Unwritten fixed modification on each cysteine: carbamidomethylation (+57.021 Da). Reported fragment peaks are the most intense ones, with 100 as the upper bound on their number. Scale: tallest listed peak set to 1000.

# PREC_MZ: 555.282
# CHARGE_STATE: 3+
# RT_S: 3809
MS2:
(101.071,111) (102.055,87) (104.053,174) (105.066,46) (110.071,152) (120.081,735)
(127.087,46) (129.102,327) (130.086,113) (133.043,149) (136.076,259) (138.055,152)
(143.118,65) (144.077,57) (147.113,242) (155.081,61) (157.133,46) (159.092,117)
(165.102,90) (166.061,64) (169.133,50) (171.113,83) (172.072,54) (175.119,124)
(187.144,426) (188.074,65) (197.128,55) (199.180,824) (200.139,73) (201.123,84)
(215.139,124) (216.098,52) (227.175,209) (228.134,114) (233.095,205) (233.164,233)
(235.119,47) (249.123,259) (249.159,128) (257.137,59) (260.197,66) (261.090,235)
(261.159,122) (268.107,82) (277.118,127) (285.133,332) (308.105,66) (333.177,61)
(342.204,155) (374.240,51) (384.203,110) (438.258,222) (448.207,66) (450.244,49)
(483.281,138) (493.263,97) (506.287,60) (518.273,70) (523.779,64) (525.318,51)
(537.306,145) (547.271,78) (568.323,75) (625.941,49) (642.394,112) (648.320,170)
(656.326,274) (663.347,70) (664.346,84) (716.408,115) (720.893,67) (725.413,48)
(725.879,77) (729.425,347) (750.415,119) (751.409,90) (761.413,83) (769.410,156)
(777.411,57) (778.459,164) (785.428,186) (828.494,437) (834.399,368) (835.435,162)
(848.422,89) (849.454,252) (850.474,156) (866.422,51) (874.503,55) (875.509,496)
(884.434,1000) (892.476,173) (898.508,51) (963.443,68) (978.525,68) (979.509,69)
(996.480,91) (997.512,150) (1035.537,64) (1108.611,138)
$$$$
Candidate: LLNPNDIESM[Oxidation]NFLK
Confidence: weak, 40%
Observed mass: 1662.824 Da
Interpreted peaks: imm. E at 102.055 | imm. M at 104.053 | imm. F at 120.081 | y1-H2O at 129.102 | y1-NH3 at 130.086 | y1 at 147.113 | a2 at 199.180 | b2 at 227.175 | y2 at 260.197 | y4 2+ at 261.159 | y7-H2O at 866.422 | y7 at 884.434 | y8-H2O at 979.509 | b9 at 996.480 | y8 at 997.512
Probably mixed in: NGPTLFCPPIGHVQK (3+, m/z 555.62): b2 at 172.072 | y3 at 374.240 | y5 at 568.323 | y7 at 778.459 | y8 at 875.509 | y9 at 1035.537

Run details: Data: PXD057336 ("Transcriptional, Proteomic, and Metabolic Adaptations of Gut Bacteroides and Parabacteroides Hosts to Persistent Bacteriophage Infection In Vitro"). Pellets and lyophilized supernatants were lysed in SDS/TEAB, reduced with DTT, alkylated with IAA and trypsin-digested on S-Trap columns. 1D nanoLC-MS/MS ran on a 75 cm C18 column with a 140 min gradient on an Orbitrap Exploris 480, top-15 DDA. Protease: trypsin. Acquisition details: instrument Orbitrap Exploris 480, fragmentation HCD.